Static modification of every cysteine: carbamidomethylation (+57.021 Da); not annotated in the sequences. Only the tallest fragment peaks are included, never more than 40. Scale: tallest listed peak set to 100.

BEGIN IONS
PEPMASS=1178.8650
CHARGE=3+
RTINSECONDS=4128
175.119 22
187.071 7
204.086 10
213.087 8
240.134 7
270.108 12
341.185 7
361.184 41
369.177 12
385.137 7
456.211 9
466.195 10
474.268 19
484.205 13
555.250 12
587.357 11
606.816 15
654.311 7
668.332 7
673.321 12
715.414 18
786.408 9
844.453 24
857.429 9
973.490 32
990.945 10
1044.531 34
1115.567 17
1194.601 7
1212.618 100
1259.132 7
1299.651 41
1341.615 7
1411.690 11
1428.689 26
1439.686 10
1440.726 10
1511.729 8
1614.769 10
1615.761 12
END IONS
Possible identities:
1. VDGPDVALKDSDQVAQS(ph)DGEESPAAEEQLLGER (75%)
2. VDGPDVALKDS(ph)DQVAQSDGEESPAAEEQLLGER (25%)
Peak annotations (first sequence): 175.119 [y1], 187.071 [GE internal], 213.087 [PD internal], 240.134 [PAA internal], 270.108 [DGP internal], 361.184 [y3], 369.177 [b4], 385.137 [DGPD internal], 456.211 [a5], 466.195 [b5-H2O], 474.268 [y4], 484.205 [b5], 587.357 [y5], 606.816 [y11++], 654.311 [b7], 715.414 [y6], 844.453 [y7], 973.490 [y8], 1044.531 [y9], 1115.567 [y10], 1194.601 [y11-H2O], 1212.618 [y11], 1299.651 [y12], 1411.690 [y13-NH3], 1428.689 [y13], 1439.686 [b14], 1614.769 [y15], 1615.761 [y15 iso1]

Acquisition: Taxonomy: Mus musculus. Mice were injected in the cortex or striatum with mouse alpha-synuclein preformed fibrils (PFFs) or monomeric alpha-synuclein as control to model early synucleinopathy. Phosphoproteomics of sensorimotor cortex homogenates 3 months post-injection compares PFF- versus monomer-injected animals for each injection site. Recorded for this sample: strain: C57; material: sensorimotor cortex homogenate; treatment: monomeric alpha-synuclein (control); time: 3 months post-injection; extract: phosphopeptide enrichment (PolyMAC). Digestion: trypsin. Setup: Orbitrap Fusion Lumos, HCD.